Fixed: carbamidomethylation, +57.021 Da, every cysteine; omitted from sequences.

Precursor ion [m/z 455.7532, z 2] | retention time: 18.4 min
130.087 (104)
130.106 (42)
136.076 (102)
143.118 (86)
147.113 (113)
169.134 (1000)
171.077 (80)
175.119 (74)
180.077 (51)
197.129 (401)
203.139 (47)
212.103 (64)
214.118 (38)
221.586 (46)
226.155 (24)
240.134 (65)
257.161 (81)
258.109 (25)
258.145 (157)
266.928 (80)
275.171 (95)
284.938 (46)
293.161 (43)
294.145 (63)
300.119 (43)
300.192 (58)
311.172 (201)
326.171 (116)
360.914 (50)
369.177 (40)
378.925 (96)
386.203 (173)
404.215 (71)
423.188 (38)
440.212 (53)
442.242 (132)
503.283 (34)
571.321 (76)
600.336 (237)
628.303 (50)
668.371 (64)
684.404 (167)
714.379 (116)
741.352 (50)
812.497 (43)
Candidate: PVNPVEQK (very strong, 99%)
Elemental formula: C40H67N11O13
Monoisotopic mass: 909.4920 Da
Intensity explained: 66%
Cleavages seen: 6 of 7
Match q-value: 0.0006
Protein match: Complement C1r subcomponent (C1R, F6Z5L1)
Location: 455-462
Taxon: Equus caballus
Neutral mass: 909.492 Da
Explained peaks: {"y1-NH3": 130.087, "y1": 147.113, "a2": 169.134, "b2": 197.129, "int. NP": 212.103, "int. VN": 214.118, "y2-H2O": 257.161, "int. EQ": 258.109, "y2-NH3": 258.145, "y2": 275.171, "b3-H2O": 293.161, "b3-NH3": 294.145, "b3": 311.172, "int. PVE": 326.171, "y3-H2O": 386.203, "y3": 404.215, "int. NPVE": 440.212, "y4": 503.283, "y5": 600.336, "y6": 714.379}

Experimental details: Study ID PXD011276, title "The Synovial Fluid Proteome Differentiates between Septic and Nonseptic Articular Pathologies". The sample under study is from Equus caballus. The study profiles the equine synovial fluid proteome to find protein markers that separate septic from non-septic joint disease, and osteoarthritis from osteochondrosis. Synovial fluid from clinically diagnosed horses and from healthy abattoir joints was compared by label-free quantitative proteomics. The runs here cover the healthy, osteoarthritis and osteochondrosis groups. Sample conditions: material: synovial fluid; health: osteochondrosis; extract: ProteoMiner low-abundance protein enrichment, on-bead tryptic digest. Proteolytic enzyme: trypsin. Source instrument: Q Exactive.